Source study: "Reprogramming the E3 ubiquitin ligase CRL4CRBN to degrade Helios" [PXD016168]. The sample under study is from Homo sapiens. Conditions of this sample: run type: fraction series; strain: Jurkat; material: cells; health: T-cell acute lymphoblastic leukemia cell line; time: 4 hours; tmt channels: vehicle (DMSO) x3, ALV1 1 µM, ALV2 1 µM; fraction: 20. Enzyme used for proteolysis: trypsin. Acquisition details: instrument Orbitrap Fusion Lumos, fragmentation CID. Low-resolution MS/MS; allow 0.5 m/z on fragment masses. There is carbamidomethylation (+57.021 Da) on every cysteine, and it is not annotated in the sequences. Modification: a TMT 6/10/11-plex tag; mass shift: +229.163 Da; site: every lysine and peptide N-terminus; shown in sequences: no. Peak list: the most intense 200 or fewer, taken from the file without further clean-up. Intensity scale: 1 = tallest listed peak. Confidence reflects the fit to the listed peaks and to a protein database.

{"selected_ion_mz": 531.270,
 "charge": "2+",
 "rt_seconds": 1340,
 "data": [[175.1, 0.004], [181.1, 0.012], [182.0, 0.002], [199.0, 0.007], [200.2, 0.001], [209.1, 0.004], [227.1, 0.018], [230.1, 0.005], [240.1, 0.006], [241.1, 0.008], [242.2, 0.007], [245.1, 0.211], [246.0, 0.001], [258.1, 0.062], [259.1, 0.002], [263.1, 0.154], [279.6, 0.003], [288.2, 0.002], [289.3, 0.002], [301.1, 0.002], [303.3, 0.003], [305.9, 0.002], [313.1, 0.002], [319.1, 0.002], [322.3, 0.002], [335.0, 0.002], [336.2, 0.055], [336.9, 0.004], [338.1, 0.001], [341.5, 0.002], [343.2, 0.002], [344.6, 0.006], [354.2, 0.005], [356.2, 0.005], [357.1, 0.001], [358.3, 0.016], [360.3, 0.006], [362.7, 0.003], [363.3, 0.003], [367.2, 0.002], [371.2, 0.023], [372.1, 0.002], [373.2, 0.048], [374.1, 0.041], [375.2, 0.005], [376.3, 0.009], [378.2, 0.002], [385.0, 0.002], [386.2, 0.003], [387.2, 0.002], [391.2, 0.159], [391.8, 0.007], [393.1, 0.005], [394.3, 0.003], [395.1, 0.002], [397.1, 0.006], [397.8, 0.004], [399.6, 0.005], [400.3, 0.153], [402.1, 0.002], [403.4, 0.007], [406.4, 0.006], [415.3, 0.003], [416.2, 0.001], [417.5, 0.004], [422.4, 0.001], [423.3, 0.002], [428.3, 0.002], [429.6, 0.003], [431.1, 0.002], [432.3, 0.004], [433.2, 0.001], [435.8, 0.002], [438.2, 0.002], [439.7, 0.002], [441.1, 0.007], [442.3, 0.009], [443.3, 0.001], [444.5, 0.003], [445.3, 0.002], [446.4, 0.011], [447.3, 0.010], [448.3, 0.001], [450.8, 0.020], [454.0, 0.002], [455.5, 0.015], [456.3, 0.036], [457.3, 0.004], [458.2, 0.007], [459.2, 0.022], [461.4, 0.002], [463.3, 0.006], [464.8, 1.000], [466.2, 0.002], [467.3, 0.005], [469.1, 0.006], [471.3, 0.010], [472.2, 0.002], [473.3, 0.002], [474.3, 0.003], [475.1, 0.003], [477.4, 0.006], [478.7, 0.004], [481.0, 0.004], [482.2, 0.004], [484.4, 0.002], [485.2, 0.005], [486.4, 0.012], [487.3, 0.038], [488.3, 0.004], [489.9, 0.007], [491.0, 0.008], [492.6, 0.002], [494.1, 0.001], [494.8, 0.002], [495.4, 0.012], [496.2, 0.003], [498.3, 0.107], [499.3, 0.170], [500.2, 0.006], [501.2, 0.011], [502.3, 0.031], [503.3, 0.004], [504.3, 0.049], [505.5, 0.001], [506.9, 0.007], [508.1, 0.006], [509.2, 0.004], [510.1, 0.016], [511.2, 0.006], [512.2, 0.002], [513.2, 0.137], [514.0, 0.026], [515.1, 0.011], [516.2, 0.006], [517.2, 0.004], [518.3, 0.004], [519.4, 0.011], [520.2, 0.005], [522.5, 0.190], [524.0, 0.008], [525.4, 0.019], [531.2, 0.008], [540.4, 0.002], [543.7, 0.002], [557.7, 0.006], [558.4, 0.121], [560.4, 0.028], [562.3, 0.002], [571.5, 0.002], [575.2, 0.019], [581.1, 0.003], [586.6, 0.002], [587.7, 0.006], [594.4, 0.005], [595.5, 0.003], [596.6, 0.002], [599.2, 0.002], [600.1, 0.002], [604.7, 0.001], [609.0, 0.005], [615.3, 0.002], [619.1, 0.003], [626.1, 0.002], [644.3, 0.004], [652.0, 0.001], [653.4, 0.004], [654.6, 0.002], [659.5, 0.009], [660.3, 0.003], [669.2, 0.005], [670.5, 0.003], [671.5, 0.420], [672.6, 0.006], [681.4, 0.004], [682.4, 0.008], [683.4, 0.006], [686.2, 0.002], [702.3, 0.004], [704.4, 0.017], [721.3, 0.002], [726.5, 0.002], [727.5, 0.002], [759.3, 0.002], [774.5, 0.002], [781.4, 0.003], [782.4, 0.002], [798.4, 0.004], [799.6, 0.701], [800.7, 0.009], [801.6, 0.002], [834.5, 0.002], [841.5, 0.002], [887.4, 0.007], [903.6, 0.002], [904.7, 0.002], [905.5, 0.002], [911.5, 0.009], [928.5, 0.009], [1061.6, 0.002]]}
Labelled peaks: 263.1 [y2 +ED] | 391.2 [y3 +Q] | 504.3 [y4 +L] | 487.3 [b2 +QE] | 558.4 [b3 +A] | 671.5 [b4 +L] | 799.6 [b5 +Q] | 245.1 [y2-18] | 373.2 [y3-18] | 459.2 [a2] | 522.5 [prec-18(2+)] | 488.3 [b2 M+1] | 672.6 [b4 M+1] | 800.7 [b5 M+1]
Call: QEALQED (0.99)
Modifications: only the fixed ones
Molecular formula: C41[13C]4H73N10[15N]O18
Monoisotopic mass: 1060.5240 Da
Bonds covered: 4 of 6
Species: Homo sapiens